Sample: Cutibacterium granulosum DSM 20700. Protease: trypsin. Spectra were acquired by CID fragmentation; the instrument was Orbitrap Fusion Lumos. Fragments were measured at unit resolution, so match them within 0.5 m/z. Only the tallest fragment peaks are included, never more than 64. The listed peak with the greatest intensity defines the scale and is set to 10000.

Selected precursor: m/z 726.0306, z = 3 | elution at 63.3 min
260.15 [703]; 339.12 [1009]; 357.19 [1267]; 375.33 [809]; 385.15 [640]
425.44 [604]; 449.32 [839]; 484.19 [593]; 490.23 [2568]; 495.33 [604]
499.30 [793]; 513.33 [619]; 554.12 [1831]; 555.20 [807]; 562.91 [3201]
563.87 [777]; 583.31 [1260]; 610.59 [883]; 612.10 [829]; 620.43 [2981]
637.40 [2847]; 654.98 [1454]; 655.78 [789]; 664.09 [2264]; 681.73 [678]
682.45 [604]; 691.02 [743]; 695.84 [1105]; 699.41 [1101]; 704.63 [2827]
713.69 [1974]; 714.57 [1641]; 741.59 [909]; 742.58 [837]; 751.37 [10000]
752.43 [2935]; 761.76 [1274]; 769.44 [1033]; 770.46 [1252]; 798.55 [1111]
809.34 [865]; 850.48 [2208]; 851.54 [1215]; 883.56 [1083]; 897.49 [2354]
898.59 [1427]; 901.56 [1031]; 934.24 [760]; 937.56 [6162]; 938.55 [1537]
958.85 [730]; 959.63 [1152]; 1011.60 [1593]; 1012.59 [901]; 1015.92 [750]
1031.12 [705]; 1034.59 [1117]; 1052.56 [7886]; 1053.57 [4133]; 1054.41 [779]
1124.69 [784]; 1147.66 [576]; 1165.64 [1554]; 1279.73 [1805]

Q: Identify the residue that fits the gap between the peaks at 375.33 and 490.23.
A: Gap of 114.90 observed, consistent with residue mass 115.03 for aspartate (D).

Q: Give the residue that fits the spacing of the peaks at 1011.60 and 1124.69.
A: The spacing of 113.09 matches leucine or isoleucine (L/I), whose residue mass is 113.08.

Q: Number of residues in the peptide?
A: 19 residues.

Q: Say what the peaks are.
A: 260.15 y2+ +IK | 375.33 y3+ +D | 490.23 y4+ +D | 637.40 y5+ +F | 751.37 y6+ +N | 850.48 y7+ +V | 937.56 y8+ +S | 1052.56 y9+ +D | 1165.64 y10+ +L | 583.31 y10++ | 1279.73 y11+ +N | 357.19 b3+ +KPM | 798.55 b7+ | 897.49 b8+ +V | 449.32 b8++ | 1011.60 b9+ +N | 1124.69 b10+ +L | 562.91 b10++ | 664.09 b12++ +DS | 713.69 b13++ +V | 1147.66 y10-H2O+ | 654.98 b12-H2O++ | 704.63 b13-H2O++ | 620.43 b11++ or y5-NH3+ | 770.46 b14++ or a7+ | 901.56 b16++ or y16-H2O++ | 752.43 y6+ M+1 | 851.54 y7+ M+1 | 898.59 b8+ M+1 | 938.55 y8+ M+1 | 1012.59 b9+ M+1 | 1053.57 y9+ M+1

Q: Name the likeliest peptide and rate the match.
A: {"KPMPTWGVNLDSVNFDDIK": "99%"}

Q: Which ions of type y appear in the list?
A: y2, y3, y4, y5, y6, y7, y8, y9, y10 and y11.

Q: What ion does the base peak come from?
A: The identity of the m/z 751.37 peak is y6+: the last 6 residues (NFDDIK), charge 1+.

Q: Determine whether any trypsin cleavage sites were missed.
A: Zero missed sites.